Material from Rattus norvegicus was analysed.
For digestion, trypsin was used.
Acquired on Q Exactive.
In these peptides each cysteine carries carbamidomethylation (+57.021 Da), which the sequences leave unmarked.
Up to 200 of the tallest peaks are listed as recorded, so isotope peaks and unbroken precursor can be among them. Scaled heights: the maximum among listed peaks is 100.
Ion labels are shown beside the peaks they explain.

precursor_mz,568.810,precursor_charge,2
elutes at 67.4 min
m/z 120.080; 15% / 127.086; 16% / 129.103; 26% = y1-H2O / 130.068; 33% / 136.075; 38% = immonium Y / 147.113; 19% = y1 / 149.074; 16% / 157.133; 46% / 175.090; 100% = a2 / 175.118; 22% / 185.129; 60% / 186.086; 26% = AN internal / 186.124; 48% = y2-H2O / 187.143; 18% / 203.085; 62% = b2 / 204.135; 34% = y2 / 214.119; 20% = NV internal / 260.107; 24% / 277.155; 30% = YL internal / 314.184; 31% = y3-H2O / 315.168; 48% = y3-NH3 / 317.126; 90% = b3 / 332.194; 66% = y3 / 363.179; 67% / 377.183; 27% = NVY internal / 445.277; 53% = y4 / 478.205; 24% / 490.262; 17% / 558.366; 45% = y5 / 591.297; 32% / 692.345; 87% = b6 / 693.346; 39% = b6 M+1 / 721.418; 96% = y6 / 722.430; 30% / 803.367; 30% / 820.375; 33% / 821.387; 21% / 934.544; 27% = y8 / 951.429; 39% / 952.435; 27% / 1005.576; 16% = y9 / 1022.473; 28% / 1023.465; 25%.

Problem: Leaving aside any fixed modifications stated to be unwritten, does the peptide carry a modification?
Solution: No modification to report.

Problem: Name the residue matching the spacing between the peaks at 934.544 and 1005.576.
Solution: The gap is 71.032, which matches alanine (A), residue mass 71.037.

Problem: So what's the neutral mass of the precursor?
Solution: Multiplying (m/z − 1.00728) by 2 gives a neutral mass of 1135.605 Da.

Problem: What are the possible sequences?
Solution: {"MANVYLIQGK": "99%"}

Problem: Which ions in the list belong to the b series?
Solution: b2, b3 and b6.